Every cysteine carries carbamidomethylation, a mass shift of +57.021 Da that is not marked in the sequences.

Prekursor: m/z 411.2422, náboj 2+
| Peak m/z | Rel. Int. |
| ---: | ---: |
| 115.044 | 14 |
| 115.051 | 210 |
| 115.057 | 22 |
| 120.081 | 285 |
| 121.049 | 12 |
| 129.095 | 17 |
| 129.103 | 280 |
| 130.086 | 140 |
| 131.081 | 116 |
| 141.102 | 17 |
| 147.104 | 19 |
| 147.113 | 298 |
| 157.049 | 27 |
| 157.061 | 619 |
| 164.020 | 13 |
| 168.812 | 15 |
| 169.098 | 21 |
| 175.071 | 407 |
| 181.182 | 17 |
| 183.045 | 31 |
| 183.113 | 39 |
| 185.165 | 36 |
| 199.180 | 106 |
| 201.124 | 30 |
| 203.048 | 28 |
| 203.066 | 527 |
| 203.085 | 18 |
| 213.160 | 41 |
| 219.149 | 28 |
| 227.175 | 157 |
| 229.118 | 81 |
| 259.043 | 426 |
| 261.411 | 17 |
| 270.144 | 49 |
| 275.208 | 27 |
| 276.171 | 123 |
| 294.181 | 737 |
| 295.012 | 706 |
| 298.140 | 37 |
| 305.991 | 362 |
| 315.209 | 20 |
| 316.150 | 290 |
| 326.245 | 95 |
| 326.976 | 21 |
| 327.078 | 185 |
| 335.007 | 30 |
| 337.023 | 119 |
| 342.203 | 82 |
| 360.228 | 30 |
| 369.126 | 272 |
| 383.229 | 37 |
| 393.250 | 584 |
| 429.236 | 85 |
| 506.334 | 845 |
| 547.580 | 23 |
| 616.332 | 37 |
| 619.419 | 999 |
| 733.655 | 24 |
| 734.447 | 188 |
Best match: SN(+0.98)ILVFK
Confidence in the match: 0.99
Modifications: deamidation on N2
Formula: C39H64N8O11
Precursor error: +0.5 ppm
Bond coverage: 6 of 6
Source protein: Heat shock 70 kDa protein 14 (HSPA14, Q0VDF9)
Position in protein: 191-197
Precursor neutral mass: 820.470 Da
Fragment annotation:
  619.419 y5
  506.334 y4
  294.181 y2
  393.250 y3
  203.066 b2
  175.071 a2
  147.113 y1
  316.150 b3
  120.081 imm. F
  129.103 y1-H2O
  734.447 y6
  227.175 int(IL)
  130.086 y1-NH3
  276.171 y2-H2O
  199.180 int(IL-CO)
  326.245 int(ILV)
  429.236 b4
  342.203 int(N(+0.98)IL)
  229.118 int(N(+0.98)I)
  213.160 int(LV)
  298.140 b3-H2O
  185.165 int(LV-CO)
  360.228 int(LVF)
  201.124 int(N(+0.98)I-CO)

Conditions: The biological material was derived from Homo sapiens. Protease for the digest: trypsin. Ion dissociation was performed by HCD.